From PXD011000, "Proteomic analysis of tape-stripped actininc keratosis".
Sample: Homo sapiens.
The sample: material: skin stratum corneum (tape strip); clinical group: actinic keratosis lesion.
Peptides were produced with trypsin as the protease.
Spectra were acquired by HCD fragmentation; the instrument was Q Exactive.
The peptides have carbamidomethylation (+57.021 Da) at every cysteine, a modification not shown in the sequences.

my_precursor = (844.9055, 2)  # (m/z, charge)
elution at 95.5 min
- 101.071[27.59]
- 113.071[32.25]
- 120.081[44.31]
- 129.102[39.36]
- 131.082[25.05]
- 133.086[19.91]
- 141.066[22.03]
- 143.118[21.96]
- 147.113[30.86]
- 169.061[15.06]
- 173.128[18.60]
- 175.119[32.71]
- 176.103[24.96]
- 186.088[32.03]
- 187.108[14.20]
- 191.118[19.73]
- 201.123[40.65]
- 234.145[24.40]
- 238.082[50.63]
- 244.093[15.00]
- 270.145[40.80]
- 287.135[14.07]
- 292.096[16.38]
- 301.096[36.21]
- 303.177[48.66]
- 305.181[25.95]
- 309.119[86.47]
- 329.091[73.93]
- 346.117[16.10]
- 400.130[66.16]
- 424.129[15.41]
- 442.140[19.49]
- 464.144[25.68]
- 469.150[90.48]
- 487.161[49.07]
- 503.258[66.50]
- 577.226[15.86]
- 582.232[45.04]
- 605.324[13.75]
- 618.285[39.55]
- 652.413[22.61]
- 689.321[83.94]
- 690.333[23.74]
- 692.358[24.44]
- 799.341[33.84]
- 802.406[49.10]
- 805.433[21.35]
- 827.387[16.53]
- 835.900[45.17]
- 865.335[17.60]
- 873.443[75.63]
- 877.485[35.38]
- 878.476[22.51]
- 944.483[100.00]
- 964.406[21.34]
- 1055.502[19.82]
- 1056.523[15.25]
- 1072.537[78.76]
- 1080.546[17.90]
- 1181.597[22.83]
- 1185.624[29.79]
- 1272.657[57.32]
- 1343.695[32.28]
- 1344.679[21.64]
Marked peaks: none made
Assignment: not identified
Measured neutral mass: 1687.796 Da